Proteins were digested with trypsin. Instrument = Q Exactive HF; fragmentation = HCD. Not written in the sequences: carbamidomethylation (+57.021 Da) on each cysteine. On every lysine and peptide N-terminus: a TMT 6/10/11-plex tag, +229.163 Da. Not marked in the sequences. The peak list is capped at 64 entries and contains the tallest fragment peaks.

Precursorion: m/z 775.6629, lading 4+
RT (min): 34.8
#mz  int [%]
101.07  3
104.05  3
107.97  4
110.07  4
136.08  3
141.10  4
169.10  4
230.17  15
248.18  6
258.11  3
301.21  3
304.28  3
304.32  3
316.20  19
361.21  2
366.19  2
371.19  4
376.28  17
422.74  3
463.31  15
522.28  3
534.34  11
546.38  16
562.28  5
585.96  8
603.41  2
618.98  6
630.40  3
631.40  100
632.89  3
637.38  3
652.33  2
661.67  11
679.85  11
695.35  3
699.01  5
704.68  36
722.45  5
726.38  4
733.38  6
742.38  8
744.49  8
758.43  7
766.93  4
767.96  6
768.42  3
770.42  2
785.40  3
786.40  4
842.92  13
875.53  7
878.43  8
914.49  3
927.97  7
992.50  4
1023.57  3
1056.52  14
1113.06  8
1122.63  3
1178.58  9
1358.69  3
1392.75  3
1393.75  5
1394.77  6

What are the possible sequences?
GRPAPGFHHGDGPGN(+0.98)AVQEIMIPASK
Match probability: 98%

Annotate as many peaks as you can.
631.40 y4 | 704.68 b19^3 | 316.20 y4^2 | 376.28 y1 | 230.17 cleaved tag | 463.31 y2 | 1056.52 b19^2 | 842.92 b15^2 | 534.34 y3 | 661.67 b18^3 | 679.85 b11^2 | 1178.58 b21^2 | 744.49 y5 | 742.38 b20^3 | 585.96 b16^3 | 1113.06 b20^2 | 878.43 b16^2 | 927.97 b17^2 | 875.53 y6 | 618.98 b17^3 | 562.28 b15^3 | 141.10 internal PA-CO | 169.10 internal PA | 110.07 Imm-H | 371.19 internal QEI | 101.07 Imm-Q | 258.11 internal QE | 1358.69 b11 | 785.40 b14^2 | 104.05 Imm-M

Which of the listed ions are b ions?
b11, b14, b15, b16, b17, b18, b19, b20 and b21.